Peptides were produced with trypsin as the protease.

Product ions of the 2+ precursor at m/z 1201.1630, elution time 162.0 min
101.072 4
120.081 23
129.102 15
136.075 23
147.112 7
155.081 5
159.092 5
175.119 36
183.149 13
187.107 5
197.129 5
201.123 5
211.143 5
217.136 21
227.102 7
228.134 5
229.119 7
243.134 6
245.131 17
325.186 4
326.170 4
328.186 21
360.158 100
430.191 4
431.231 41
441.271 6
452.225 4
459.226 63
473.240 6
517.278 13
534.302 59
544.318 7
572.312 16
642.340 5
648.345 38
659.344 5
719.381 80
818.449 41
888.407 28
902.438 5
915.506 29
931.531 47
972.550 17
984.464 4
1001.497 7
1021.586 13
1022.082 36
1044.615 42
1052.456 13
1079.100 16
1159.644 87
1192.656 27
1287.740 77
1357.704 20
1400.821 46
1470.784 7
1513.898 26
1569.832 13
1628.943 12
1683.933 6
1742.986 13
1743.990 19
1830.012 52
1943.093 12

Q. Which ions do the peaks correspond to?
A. y_1 175.12, y_4 534.30, y_5 648.35, y_6 719.38, y_7 818.45, y_8 931.53, y_9 1044.62, y_10 1159.64, y_11 1287.74, y_12 1400.82, y_13 1513.90, y_14 1628.94, y_15 1742.99, y_16 1830.01, y_16(2+) 915.51, y_17 1943.09, y_18(2+) 1021.59, y_19(2+) 1079.10, b_2 245.13, b_3 360.16, b_4 459.23, b_5 572.31, b_6 659.34, b_8 888.41, b_9 1001.50, b_12 1357.70, b_13 1470.78, y_4-NH3 517.28, b_9-NH3 984.46, a_2 217.14, a_4 431.23, a_5 544.32, p-NH3(2+) 1192.66, internal IS 201.12, internal LD 229.12, internal LDV 328.19, internal ISND 430.19, internal LDVI 441.27, imm(Y) 136.08, y_15 isotope 1743.99

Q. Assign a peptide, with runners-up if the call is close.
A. MLDVISNDLLKDILVANPYVR (confidence 99%)

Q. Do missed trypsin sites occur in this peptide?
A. The enzyme failed to cut after K11, giving a count of 1.

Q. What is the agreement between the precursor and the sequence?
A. Error +1.2 ppm vs. calculated m/z 1201.1616.

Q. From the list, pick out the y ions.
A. y1, y4, y5, y6, y7, y8, y9, y10, y11, y12, y13, y14, y15, y16, y17, y18 and y19.

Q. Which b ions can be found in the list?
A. b2, b3, b4, b5, b6, b8, b9, b12 and b13.